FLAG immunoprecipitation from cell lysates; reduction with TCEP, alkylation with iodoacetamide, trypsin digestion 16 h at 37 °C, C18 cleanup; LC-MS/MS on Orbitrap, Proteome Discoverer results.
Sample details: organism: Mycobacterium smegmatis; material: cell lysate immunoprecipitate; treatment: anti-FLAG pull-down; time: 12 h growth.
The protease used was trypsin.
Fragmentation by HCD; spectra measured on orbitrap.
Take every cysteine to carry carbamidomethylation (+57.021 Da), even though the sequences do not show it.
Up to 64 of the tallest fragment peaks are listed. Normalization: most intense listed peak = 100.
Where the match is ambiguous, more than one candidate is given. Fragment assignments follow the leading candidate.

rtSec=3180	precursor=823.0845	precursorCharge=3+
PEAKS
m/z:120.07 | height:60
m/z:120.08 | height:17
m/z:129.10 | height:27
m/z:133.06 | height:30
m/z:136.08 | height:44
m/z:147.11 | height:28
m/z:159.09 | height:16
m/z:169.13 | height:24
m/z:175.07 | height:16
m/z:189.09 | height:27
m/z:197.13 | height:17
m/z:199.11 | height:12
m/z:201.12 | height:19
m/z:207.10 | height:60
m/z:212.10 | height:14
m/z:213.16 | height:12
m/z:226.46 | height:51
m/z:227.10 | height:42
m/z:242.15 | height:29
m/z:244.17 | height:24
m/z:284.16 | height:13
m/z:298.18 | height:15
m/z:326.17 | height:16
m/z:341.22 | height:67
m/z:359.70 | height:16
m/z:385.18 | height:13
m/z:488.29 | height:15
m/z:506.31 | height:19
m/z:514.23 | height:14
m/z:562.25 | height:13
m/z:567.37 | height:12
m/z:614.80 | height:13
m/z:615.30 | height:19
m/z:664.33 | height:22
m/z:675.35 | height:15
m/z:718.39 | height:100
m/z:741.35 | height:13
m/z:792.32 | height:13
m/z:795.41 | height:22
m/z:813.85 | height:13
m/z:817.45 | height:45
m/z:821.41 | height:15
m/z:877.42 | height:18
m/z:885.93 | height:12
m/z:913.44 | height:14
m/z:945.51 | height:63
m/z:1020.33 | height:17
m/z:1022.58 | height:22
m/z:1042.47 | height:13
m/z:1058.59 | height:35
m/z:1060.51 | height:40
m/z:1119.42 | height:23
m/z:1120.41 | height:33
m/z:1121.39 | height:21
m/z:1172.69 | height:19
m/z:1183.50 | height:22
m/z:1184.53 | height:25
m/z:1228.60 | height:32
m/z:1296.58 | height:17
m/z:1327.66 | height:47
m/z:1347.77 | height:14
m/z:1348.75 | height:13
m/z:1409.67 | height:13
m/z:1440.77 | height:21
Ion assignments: 506.31 y_4, 718.39 y_6 +PD, 359.70 y_6(2+), 817.45 y_7 +V, 945.51 y_8 +Q, 1058.59 y_9 +I, 385.18 b_5, 514.23 b_6 +E, 1183.50 b_14, 1296.58 b_15 +I, 1409.67 b_16 +L, 242.15 int AGI, 341.22 int IQV, 120.08 F immonium
Rank 1: GAQGAEPNTGDGAGILIQVPDAFLR
Estimated probability: 90%
Could also be: nothing close
Mods: none
Elemental formula: C107H171N31O36
Error: -7.5 ppm
Explained intensity: 29%
Bonds covered: 9 of 24
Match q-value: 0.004
Neutral mass: 2466.232 Da
Residues whose order the peaks leave open: G1-A5, P7-G14, P20-D21, A22-R25